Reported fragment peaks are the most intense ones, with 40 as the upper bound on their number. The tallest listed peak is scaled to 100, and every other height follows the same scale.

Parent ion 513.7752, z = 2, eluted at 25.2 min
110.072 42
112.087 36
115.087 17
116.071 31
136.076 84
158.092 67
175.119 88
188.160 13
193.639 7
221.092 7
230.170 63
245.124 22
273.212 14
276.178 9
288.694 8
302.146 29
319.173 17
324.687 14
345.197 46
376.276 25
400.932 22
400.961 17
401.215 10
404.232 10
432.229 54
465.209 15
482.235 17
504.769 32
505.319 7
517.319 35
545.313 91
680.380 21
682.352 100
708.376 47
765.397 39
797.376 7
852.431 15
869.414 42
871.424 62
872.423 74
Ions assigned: 175.119 = y1 +R, 319.173 = y3 +GS, 482.235 = y4 +Y, 682.352 = y6 +SL, 345.197 = b1 +(+229.16)-D, 432.229 = b2 +S, 545.313 = b3 +L, 708.376 = b4 +Y, 765.397 = b5 +G, 852.431 = b6 +S, 158.092 = y1-NH3, 245.124 = y2-NH3, 302.146 = y3-NH3, 465.209 = y4-NH3, 404.232 = a2, 517.319 = a3, 680.380 = a4, 504.769 = precursor-H2O^2, 221.092 = YG internal, 112.087 = R-NH3 immonium, 136.076 = Y immonium, 230.170 = whole tag
Suggested sequence: (+229.16)-DSLYGSR
Assignment confidence: 0.99
PTMs: a TMT 6/10/11-plex tag on the N-terminus | Molecular formula: C41[13C]4H72N11[15N]O15 | Mass error: +1.3 ppm | Share of listed intensity explained: 69% | Backbone bonds with an ion: 6 of 6 | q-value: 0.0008 | Precursor neutral mass: 1025.536 Da | Order taken from the database: none

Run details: Sample organism: Rattus norvegicus. Heated tissue or blood lysates processed with modified SP3, trypsin digestion, TMT10 labelling; shotgun LC-MS/MS on Q Exactive and Orbitrap Fusion Lumos. The peptides come from proteins digested with trypsin. Fragmentation type: HCD.